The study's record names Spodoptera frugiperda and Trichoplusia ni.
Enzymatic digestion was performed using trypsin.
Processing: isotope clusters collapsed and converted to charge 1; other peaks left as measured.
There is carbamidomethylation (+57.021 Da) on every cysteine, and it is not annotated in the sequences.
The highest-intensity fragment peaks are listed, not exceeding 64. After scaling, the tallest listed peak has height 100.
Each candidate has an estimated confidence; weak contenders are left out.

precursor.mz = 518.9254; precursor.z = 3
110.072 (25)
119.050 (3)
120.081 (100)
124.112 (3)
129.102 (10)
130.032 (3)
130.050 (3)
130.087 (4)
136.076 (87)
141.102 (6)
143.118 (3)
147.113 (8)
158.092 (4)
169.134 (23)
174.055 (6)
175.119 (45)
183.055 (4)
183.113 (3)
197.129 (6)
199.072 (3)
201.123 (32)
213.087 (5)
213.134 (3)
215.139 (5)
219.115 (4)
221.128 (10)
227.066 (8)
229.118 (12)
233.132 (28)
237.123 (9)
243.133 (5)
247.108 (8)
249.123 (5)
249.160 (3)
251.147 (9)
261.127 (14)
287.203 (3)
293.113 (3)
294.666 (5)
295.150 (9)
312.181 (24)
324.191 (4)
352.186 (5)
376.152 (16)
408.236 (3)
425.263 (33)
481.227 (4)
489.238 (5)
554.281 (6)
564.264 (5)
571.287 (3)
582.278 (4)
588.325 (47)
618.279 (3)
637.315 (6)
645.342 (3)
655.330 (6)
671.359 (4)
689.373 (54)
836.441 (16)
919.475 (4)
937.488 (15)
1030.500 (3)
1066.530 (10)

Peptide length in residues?
Length: 12 residues.

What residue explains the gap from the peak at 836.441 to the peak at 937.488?
A gap of 101.047 fits threonine (T), residue mass 101.048.

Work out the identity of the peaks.
| m/z | ion |
|---|---|
| 110.07 | imm. H |
| 120.08 | imm. F |
| 136.08 | imm. Y |
| 158.09 | y1-NH3 |
| 175.12 | y1 |
| 197.13 | b2-CH4SO |
| 201.12 | internal LD-CO |
| 213.13 | y3++ |
| 215.14 | internal IE-CO |
| 221.13 | internal TF-CO |
| 229.12 | internal LD |
| 233.13 | a2 |
| 243.13 | internal IE |
| 249.12 | internal TF |
| 261.13 | b2 |
| 294.67 | y4++ |
| 295.15 | y2-NH3 |
| 312.18 | y2 |
| 376.15 | b3 |
| 408.24 | y3-NH3 |
| 425.26 | y3 |
| 489.24 | b4 |
| 554.28 | b5-CH4SO |
| 588.33 | y4 |
| 618.28 | b5 |
| 655.33 | b6-CH4SO |
| 671.36 | y5-H2O |
| 689.37 | y5 |
| 836.44 | y6 |
| 919.48 | y7-H2O |
| 937.49 | y7 |
| 1066.53 | y8 |

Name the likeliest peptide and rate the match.
1. M(+15.99)LDIETFTYLHR, probability 99%

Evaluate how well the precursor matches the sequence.
That is an error of -0.3 ppm, since the calculated m/z is 518.9255.

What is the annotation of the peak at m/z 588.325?
The signal at m/z 588.325 is annotated y4: the last 4 residues (YLHR), charge 1+.